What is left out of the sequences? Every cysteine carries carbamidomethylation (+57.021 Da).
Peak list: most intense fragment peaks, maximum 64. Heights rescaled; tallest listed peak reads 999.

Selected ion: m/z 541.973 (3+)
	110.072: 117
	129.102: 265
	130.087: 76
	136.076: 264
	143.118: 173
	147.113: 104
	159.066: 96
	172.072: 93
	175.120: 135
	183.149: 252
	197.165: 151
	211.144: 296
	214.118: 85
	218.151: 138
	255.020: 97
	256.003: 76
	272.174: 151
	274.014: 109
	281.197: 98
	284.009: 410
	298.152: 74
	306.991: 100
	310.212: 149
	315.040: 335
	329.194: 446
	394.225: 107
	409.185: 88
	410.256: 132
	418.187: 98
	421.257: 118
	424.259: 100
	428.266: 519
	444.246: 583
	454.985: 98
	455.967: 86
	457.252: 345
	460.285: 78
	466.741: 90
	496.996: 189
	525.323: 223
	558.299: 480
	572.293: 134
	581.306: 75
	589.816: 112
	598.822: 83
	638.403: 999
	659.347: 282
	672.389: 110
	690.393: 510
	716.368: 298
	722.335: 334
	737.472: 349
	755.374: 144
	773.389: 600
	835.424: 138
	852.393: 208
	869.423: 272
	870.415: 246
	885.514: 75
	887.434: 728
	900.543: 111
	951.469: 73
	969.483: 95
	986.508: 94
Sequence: KWIPLVNGGTTQGPR - 0.99
Modifications: none; Calculated mass: 1622.8893 Da; Intensity explained: 57%; Protein match: Mitochondrial Rho GTPase 2 (RHOT2, Q8IXI1); Protein positions: 96-110; Taxon: Homo sapiens; Residues whose order the peaks leave open: K1-I3
Peak assignments: {"175.120": "y1", "272.174": "y2", "329.194": "y3", "457.252": "y4", "558.299": "y5", "659.347": "y6", "716.368": "y7", "773.389": "y8", "887.434": "y9", "986.508": "y10", "598.822": "y12++", "428.266": "b3", "525.323": "b4", "638.403": "b5", "737.472": "b6", "755.374": "y8-H2O", "869.423": "y9-H2O", "870.415": "y9-NH3", "969.483": "y10-NH3", "589.816": "y12-H2O++", "298.152": "b2-NH3", "410.256": "b3-H2O", "172.072": "internal NG", "183.149": "internal IP-CO", "211.144": "internal IP", "214.118": "internal VN", "310.212": "internal PLV", "424.259": "internal PLVN"}

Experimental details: Sample from Homo sapiens. The technique used to fragment the peptides was HCD.